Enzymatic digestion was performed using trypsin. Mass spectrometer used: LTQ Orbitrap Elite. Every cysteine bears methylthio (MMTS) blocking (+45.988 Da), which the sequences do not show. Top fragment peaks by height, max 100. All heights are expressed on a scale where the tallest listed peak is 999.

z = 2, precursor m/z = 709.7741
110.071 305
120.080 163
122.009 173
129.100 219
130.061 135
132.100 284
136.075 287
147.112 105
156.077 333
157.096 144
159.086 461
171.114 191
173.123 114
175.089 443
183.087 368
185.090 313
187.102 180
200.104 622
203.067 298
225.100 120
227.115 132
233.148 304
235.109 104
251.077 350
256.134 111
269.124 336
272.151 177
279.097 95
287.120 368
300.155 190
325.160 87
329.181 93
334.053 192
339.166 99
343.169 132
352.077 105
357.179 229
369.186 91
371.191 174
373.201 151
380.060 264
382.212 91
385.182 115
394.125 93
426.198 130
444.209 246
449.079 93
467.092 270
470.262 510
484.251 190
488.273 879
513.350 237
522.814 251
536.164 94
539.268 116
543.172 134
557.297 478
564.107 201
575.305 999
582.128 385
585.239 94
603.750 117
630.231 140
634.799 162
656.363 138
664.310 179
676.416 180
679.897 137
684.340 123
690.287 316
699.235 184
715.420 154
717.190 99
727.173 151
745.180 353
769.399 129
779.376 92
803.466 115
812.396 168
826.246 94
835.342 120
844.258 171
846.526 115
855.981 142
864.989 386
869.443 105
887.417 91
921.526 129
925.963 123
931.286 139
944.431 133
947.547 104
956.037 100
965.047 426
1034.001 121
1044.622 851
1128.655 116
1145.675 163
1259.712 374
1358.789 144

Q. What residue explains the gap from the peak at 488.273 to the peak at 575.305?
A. The separation is 87.032, consistent with serine (S) at residue mass 87.032.

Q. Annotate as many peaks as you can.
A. 132.100 [y_1], 233.148 [y_2], 488.273 [y_5], 575.305 [y_6], 203.067 [b_2], 467.092 [b_4], 582.128 [b_5], 745.180 [b_6], 844.258 [b_7], 931.286 [b_8], 470.262 [y_5-H2O], 557.297 [y_6-H2O], 656.363 [y_7-H2O], 334.053 [b_3-H2O], 449.079 [b_4-H2O], 564.107 [b_5-H2O], 727.173 [b_6-H2O], 826.246 [b_7-H2O], 717.190 [a_6], 357.179 [int PTGT], 380.060 [int CDD], 394.125 [int DDY], 136.075 [imm. Y]

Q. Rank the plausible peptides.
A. DSCDDYVSPTGTI
Certainty: 99%

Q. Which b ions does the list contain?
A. b2, b4, b5, b6, b7 and b8.